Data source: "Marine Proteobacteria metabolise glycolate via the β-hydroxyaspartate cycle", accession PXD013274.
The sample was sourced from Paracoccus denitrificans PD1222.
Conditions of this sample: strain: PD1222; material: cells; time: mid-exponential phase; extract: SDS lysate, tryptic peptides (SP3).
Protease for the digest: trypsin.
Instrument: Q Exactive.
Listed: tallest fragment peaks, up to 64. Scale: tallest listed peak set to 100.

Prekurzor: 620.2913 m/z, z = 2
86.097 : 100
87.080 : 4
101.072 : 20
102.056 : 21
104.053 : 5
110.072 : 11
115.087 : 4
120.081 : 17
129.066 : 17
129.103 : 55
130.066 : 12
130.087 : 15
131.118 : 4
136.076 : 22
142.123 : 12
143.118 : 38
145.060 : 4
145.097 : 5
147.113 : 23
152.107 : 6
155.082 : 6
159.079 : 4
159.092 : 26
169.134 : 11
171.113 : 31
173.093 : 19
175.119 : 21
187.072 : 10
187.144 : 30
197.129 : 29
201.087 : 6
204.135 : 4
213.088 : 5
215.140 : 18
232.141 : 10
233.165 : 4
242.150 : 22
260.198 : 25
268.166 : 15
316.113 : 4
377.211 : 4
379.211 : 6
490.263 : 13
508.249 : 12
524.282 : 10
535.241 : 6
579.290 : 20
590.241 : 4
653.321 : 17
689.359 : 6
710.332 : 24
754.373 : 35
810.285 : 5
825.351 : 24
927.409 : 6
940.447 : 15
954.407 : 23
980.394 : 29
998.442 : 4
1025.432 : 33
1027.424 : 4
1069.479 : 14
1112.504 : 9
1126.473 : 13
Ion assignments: 86.097 = L/I immonium; 102.056 = E immonium; 104.053 = M immonium; 120.081 = F immonium; 175.119 = y1; 187.144 = a2; 197.129 = b2-H2O; 215.140 = b2; 232.141 = y2; 268.166 = b3-H2O; 316.113 = int(AED); 379.211 = y3; 508.249 = y4; 579.290 = y5; 710.332 = y6; 825.351 = y7; 954.407 = y8; 1025.432 = y9; 1126.473 = y10
Matches:
- LTAEDMAEFGR (90%)
Modifications: none
Formula: C52H82N14O19S
Calculated mass: 1238.5601 Da
Intensity explained: 41%
Residues the ladder does not order: none